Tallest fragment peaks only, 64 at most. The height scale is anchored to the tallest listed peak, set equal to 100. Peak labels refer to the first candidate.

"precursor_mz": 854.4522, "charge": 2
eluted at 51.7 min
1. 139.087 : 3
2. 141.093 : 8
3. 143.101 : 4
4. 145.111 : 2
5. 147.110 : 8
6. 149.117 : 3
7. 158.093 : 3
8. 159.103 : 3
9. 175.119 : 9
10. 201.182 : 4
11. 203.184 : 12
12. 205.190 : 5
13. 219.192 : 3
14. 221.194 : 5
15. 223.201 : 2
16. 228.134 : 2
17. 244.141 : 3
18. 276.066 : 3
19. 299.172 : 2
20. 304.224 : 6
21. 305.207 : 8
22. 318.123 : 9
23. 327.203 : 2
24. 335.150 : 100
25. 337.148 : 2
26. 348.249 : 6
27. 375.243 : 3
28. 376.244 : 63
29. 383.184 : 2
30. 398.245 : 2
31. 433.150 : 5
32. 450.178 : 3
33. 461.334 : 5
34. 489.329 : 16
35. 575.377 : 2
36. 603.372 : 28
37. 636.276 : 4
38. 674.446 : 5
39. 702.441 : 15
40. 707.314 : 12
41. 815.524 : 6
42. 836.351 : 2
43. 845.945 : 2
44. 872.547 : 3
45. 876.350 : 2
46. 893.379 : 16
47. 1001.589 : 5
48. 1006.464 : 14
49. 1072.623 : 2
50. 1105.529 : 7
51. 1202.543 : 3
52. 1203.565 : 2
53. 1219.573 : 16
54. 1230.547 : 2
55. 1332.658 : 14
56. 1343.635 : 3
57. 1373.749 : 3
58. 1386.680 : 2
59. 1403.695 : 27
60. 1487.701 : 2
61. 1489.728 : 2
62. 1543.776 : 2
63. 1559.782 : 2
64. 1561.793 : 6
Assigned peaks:
175.119 y1
335.150 y2
450.178 y3
636.276 y5
707.314 y6
836.351 y7
893.379 y8
1006.464 y9
1105.529 y10
1219.573 y11
1332.658 y12
376.244 b1
489.329 b2
603.372 b3
702.441 b4
815.524 b5
872.547 b6
1001.589 b7
1072.623 b8
1373.749 b11
158.093 y1-NH3
318.123 y2-NH3
433.150 y3-NH3
876.350 y8-NH3
1202.543 y11-NH3
348.249 a1
461.334 a2
575.377 a3
674.446 a4
845.945 prec-NH3²⁺
228.134 internal-IN
276.066 internal-DC(+57.02)
327.203 internal-INV
Top hit: (+304.21)-AINVLGEASVDC(+57.02)R (confidence 99%)
Formula: C64[13C]7H122N21[15N]O24S
Error: -1.7 ppm
Share of listed intensity explained: 74%
Bond coverage: 11 of 12
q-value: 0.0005
Precursor neutral mass: 1706.890 Da
Residues the ladder does not order: S9-V10

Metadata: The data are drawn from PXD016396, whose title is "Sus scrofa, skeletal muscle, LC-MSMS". Organism(s): Sus scrofa domesticus. The sample: run type: fraction series; strain: Duroc x Landrace x Large White crossbred; material: longissimus dorsi skeletal muscle; multiplexed diets: control (1.31% lysine), lysine deficiency (0.83% lysine), lysine rescue, pooled reference; fraction: 14. Proteolysis: trypsin. Fragmentation was carried out by HCD, with Orbitrap Fusion as the instrument.